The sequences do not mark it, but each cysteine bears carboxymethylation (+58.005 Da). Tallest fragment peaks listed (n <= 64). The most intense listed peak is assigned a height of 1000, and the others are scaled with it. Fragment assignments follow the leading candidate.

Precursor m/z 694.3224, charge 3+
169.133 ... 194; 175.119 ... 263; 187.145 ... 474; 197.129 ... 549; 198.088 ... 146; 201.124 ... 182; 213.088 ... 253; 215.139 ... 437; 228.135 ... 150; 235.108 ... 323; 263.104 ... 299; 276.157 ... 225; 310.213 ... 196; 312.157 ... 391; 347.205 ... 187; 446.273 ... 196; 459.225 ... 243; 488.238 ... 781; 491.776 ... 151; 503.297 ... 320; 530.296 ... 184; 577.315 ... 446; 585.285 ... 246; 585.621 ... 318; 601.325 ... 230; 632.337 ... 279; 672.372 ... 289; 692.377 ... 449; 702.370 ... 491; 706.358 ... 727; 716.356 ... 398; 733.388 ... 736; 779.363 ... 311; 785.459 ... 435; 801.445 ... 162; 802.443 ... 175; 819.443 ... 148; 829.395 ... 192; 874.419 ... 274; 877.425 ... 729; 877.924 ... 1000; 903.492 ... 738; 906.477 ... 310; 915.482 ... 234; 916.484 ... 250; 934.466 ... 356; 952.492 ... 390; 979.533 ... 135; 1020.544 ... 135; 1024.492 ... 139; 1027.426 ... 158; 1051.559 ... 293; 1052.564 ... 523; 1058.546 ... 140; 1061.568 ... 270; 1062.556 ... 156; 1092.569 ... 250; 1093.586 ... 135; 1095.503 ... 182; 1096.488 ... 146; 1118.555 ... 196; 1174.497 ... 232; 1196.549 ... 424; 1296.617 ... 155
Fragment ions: 175.119 (y1); 347.205 (y3); 446.273 (y4); 577.315 (y5); 706.358 (y6); 819.443 (y7); 906.477 (y8); 1118.555 (y10); 263.104 (b2); 235.108 (a2)
Leading candidate: DFLSQEGADPDSIEMVATR [99%]
Precursor error: +1.7 ppm
Explained intensity: 15%
Bonds covered: 9 of 18
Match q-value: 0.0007
Residues whose order the peaks leave open: D1-F2, L3-D9, P10-D11, A17-T18

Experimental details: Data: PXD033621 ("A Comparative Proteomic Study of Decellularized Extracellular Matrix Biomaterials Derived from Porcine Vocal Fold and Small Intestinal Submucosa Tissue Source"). The sample derives from Sus scrofa. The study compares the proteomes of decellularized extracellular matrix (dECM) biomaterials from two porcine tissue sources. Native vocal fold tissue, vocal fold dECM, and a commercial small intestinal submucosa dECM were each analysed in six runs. Conditions of this sample: material: vocal fold; treatment: decellularized. For digestion, trypsin was used. Instrument: Orbitrap Fusion.